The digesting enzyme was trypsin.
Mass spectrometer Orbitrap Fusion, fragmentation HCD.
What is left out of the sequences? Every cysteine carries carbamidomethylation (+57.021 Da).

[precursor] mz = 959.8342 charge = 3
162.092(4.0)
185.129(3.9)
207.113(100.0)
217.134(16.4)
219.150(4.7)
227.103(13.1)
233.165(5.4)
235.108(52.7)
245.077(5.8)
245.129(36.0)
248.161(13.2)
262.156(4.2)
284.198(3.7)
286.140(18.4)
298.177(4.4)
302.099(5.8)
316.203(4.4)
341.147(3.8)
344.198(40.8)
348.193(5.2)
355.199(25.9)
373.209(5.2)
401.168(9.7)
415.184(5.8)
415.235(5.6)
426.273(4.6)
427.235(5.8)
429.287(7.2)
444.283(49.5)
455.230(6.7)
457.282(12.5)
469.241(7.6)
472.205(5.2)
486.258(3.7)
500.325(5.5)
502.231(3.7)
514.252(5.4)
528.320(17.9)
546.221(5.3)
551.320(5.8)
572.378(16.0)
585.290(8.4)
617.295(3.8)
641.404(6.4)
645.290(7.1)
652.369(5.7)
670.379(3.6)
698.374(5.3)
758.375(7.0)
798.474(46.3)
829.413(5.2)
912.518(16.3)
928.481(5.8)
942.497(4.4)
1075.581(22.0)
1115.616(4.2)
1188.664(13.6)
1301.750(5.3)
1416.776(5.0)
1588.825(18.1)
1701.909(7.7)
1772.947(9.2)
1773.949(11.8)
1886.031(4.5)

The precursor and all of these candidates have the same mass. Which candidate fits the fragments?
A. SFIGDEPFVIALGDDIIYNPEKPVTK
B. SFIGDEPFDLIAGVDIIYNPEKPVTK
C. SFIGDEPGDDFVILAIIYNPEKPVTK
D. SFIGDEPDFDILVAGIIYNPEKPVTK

A, sequence SFIGDEPFVIALGDDIIYNPEKPVTK. Matching the b and y ions to the spectrum gives 15 for A, 11 for B, 10 for C and 10 for D.

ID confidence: 99%
Annotated peaks:
IA internal	185.129
a2	207.113
PF-CO internal	217.134
EP internal	227.103
b2	235.108
DE internal	245.077
PF internal	245.129
y2	248.161
VIA internal	284.198
IGD internal	286.140
PVT internal	298.177
GDE internal	302.099
NPE internal	341.147
PFV internal	344.198
b3	348.193
PEK internal	355.199
LGDD internal	401.168
IGDE internal	415.184
y4-H2O	426.273
y4	444.283
PFVI internal	457.282
NPEK internal	469.241
b5-H2O	502.231
PFVIA internal	528.320
PEKPV internal	551.320
y5	572.378
PFVIAL internal	641.404
PEKPVT internal	652.369
y7	798.474
y8	912.518
y9	1075.581
y10	1188.664
y11	1301.750
y12	1416.776
y14	1588.825
y15	1701.909
y16	1772.947
y16 isotope	1773.949
y17	1886.031